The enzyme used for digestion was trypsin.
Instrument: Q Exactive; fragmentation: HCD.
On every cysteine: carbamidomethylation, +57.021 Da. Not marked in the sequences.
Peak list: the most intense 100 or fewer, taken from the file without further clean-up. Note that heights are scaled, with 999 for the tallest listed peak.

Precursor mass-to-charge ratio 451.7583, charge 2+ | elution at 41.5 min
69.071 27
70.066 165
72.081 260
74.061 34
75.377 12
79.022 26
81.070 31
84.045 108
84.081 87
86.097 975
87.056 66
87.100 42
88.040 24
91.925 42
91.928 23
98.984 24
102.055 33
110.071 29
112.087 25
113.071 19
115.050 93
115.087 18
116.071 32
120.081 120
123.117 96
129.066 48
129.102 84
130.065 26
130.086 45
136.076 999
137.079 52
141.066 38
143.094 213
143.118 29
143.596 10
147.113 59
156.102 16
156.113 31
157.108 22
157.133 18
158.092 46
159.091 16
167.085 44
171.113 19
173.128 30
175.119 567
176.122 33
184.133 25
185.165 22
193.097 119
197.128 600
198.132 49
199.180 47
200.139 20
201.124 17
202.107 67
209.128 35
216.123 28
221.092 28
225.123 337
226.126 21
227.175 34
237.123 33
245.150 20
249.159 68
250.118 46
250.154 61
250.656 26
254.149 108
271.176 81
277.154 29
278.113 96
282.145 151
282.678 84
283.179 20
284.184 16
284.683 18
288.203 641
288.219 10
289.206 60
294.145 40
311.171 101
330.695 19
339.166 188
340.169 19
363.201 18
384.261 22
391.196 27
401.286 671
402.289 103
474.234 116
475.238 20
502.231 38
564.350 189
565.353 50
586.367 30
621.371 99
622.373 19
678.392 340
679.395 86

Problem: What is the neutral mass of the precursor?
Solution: Mass (neutral) 901.502 Da, computed as (m/z − 1.00728) × 2.

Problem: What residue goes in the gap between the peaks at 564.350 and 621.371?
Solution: Here the gap is 57.021, a match for glycine (G) with its residue mass of 57.021.

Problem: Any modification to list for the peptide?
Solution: Yes, as follows: cyclisation to pyroglutamate on the N-terminus.

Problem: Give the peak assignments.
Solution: a1 (84.045); L/I immonium (86.097); internal-GG-CO (87.056); L/I immonium 13C (87.100); R-NH3 immonium (112.087); internal-GG (115.050); Y immonium (136.076); Y immonium 13C (137.079); internal-LG-CO (143.118); y1-H2O (157.108); y1-NH3 (158.092); internal-LG (171.113); y1 (175.119); y1 13C (176.122); internal-GY-CO (193.097); a2 (197.128); a2 13C (198.132); internal-IL-CO (199.180); internal-GY (221.092); b2 (225.123); b2 13C (226.126); internal-IL (227.175); internal-YI-CO (249.159); a3 (254.149); y2-NH3 (271.176); internal-YI (277.154); internal-GGY (278.113); b3 (282.145); y4^2 (282.678); y4^2 13C (283.179); y2 (288.203); y2 13C (289.206); a4 (311.171); b4 (339.166); b4 13C (340.169); y3-NH3 (384.261); internal-LGGY (391.196); y3 (401.286); y3 13C (402.289); a5 (474.234); a5 13C (475.238); b5 (502.231); y4 (564.350); y4 13C (565.353); y5 (621.371); y5 13C (622.373); y6 (678.392); y6 13C (679.395)

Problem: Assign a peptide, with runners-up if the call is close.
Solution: [-17.0265]-QLGGYILR
Certainty: high
Other possibilities: none in contention

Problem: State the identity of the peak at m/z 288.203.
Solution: At m/z 288.203: y2, corresponding to the last 2 residues (LR), charge 1+.

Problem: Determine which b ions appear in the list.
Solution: b2, b3, b4 and b5.

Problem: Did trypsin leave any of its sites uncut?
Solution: There are none.

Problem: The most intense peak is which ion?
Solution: The signal at m/z 136.076 is annotated Y immonium: the immonium ion of tyrosine.